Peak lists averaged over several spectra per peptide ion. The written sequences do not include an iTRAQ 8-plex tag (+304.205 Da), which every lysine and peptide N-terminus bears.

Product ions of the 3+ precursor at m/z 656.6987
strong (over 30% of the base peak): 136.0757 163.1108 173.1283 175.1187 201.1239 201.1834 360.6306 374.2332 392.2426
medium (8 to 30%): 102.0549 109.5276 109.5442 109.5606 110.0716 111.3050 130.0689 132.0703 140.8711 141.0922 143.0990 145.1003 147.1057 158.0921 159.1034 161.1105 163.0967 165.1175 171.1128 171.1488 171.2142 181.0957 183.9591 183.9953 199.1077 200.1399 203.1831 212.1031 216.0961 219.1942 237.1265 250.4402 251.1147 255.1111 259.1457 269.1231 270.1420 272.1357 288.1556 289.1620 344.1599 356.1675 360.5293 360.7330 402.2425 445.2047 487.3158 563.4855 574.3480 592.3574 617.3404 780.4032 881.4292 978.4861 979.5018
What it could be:
  SLSIERPTYTNLNR 99%
Matched intensity: 29%
Bond coverage: 9 of 13
Peak labels: 175.1187 y1, 289.1620 y2, 402.2425 y3, 617.3404 y5, 780.4032 y6, 881.4292 y7, 978.4861 y8, 392.2426 b1, 592.3574 b3, 158.0921 y1-NH3, 272.1357 y2-NH3, 487.3158 b2-H2O, 574.3480 b3-H2O, 102.0549 immonium E, 136.0757 immonium Y, 979.5018 y8 13C

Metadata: The biological source of the sample is Arabidopsis thaliana. Acquired with HCD fragmentation.